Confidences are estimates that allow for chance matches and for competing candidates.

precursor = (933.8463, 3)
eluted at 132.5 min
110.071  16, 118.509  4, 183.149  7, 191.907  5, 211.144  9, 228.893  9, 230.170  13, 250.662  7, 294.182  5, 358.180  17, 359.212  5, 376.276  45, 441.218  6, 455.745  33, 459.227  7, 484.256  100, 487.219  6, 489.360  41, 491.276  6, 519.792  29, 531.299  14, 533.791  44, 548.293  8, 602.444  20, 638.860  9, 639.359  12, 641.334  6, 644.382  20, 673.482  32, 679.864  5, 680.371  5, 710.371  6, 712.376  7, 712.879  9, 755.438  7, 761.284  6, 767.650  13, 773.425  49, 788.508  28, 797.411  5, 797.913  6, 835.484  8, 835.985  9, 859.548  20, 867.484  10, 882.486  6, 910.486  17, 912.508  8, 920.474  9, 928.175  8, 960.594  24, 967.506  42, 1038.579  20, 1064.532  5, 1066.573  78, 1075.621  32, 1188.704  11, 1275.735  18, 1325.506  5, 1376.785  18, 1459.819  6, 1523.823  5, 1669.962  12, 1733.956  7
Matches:
  (tmt)-ETAIEHGVPLM(ox)TSLDTADAILK(tmt)	confident, 99%
Modified residues: a TMT 6/10/11-plex tag on the N-terminus, oxidation on M11 and a TMT 6/10/11-plex tag on K22
Calculated monoisotopic mass: 2798.5141 Da
Intensity explained: 87%
Cleavages seen: 19 of 21
Protein match: Carbamoyl phosphate synthase large chain (carB, A0A5P5ZBW6)
Protein's organism: Lacticaseibacillus rhamnosus
Neutral mass: 2798.517 Da
Fragment ions: 110.071 [imm H] | 183.149 [PL-CO internal] | 211.144 [PL internal] | 230.170 [whole tag] | 358.180 [PLM(ox) internal] | 359.212 [b1] | 376.276 [y1] | 455.745 [b6++] | 459.227 [PLM(ox)T internal] | 484.256 [b7++] | 489.360 [y2] | 531.299 [b3] | 533.791 [b8++] | 602.444 [y3] | 638.860 [b10++] | 639.359 [b10++ isotope] | 644.382 [b4] | 673.482 [y4] | 712.376 [b11++] | 712.879 [b11++ isotope] | 773.425 [b5] | 788.508 [y5] | 797.411 [b13-H2O++] | 797.913 [b13-H2O++ isotope] | 835.484 [y14-CH4SO++] | 835.985 [y14-CH4SO++ isotope] | 859.548 [y6] | 867.484 [y14++] | 882.486 [a6] | 910.486 [b6] | 912.508 [prec-CH4SO+++] | 920.474 [b15++] | 928.175 [prec-NH3+++] | 960.594 [y7] | 967.506 [b7] | 1038.579 [a8] | 1066.573 [b8] | 1075.621 [y8] | 1188.704 [y9] | 1275.735 [y10] | 1376.785 [y11] | 1459.819 [y12-CH4SO] | 1523.823 [y12] | 1669.962 [y14-CH4SO] | 1733.956 [y14]

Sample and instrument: The sample was taken from Lacticaseibacillus rhamnosus. Conditions of this sample: strain: BS-Pro-8 (KCTC 15876BP); material: bacterial vesicles (extracellular vesicles and cell-derived vesicles, pooled); method: TMT 6-plex, nano-LC C18, Orbitrap Exploris 480; tmt channels: extracellular vesicles and cell-derived vesicles. Protein cleavage by trypsin. Peptide fragmentation: HCD.